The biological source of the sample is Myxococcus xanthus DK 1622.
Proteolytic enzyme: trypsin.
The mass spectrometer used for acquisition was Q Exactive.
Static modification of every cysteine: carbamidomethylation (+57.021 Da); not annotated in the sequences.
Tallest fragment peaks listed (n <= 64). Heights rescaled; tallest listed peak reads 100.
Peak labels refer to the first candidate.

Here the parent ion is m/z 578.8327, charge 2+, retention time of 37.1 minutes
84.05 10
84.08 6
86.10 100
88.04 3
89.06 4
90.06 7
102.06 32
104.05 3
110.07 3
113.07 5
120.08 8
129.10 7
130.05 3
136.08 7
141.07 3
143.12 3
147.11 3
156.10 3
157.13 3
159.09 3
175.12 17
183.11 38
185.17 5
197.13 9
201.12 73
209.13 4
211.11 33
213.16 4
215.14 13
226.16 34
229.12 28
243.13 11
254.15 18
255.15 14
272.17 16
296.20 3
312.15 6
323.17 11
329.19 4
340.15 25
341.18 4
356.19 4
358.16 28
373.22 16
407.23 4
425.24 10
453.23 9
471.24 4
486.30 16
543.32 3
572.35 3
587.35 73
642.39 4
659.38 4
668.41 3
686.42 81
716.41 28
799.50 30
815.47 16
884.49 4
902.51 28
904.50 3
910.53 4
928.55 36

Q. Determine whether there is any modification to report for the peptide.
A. Negative.

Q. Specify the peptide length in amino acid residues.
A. Residue count: 10.

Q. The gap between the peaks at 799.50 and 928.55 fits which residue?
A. The difference is 129.05, which corresponds to glutamate (E), residue mass 129.04.

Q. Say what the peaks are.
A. 175.12 is y(1) | 272.17 is y(2) | 373.22 is y(3) | 486.30 is y(4) | 587.35 is y(5) | 686.42 is y(6) | 799.50 is y(7) | 928.55 is y(8) | 229.12 is b(2) | 358.16 is b(3) | 471.24 is b(4) | 255.15 is y(2)-NH3 | 356.19 is y(3)-NH3 | 668.41 is y(6)-H2O | 211.11 is b(2)-H2O | 340.15 is b(3)-H2O | 453.23 is b(4)-H2O | 102.06 is a(1) | 201.12 is a(2) | 185.17 is internal-IV-CO | 197.13 is internal-TL-H2O | 213.16 is internal-IV | 215.14 is internal-TL | 243.13 is internal-EI | 84.05 is imm(E-H2O) | 86.10 is imm(L/I)

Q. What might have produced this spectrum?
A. EVEIVTLTPR
Match probability: 0.99
Other candidates: n/a

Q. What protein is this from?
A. Efflux transporter, HAE1 family, MFP subunit (MXAN_5031, Q1D2D7), residues 27 to 36.

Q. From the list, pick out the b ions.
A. b2, b3 and b4.

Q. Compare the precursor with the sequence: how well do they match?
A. m/z (calc) = 578.8322; error = +0.8 ppm.

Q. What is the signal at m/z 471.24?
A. m/z 471.24 corresponds to b(4), i.e. the first 4 residues (EVEI), charge 1+.